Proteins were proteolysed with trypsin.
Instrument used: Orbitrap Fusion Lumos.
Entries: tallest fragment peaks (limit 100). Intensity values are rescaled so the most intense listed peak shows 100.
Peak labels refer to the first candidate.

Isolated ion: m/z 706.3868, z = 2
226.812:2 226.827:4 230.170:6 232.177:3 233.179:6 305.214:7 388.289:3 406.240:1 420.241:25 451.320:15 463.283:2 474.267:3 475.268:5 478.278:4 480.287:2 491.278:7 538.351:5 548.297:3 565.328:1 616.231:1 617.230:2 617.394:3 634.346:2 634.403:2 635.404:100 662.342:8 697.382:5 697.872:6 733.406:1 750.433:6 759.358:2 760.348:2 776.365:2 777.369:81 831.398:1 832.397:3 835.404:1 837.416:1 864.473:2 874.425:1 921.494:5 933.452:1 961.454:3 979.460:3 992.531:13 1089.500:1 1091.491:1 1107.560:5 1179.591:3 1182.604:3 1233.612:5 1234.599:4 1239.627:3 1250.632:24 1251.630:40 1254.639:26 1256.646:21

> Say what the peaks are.
y1 +K(tmtpro)	451.320
y2 +S	538.351
y3 +P	635.404
y4 +D	750.433
y5 +N	864.473
y6 +G	921.494
y7 +A	992.531
b1 +(tmtpro)-D	420.241
b2 +A	491.278
b3 +G	548.297
b4 +N	662.342
b5 +D	777.369
b6 +P	874.425
b7 +S	961.454
y3-H2O	617.394
y4-NH3	733.406
b5-H2O	759.358
b5-NH3	760.348
a2	463.283
a4	634.346
a7	933.452
precursor-H2O(2+)	697.382
precursor-NH3(2+)	697.872
intact tag	305.214

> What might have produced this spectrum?
(tmtpro)-DAGNDPSK(tmtpro)
Chance of being right: 99%